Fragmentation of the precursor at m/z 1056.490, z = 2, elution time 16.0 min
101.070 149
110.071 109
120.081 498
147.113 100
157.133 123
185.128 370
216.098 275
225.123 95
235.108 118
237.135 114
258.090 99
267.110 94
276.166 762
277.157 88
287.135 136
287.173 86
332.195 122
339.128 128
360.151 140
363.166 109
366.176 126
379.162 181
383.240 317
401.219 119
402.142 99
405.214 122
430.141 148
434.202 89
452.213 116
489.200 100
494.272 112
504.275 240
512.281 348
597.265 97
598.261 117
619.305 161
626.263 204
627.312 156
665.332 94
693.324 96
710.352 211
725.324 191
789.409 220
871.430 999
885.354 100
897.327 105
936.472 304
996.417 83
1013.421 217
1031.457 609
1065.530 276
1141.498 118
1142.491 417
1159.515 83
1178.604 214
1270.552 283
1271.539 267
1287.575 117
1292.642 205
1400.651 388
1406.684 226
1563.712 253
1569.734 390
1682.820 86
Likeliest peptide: DGPC(cam)IYNNLEFGIDLDTR - 0.99
Calculated monoisotopic mass: 2110.9630 Da
Explained intensity: 29%
Bonds covered: 11 of 17
Precursor neutral mass: 2110.965 Da
Marked peaks:
ion	m/z
y_2	276.166
y_4	504.275
y_5	619.305
y_7	789.409
y_8	936.472
y_9	1065.530
y_10	1178.604
y_11	1292.642
y_12	1406.684
y_13	1569.734
y_14	1682.820
b_4	430.141
a_4	402.142
immonium F	120.081

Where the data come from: Protein cleavage by trypsin. Which instrument? Orbitrap Fusion Lumos.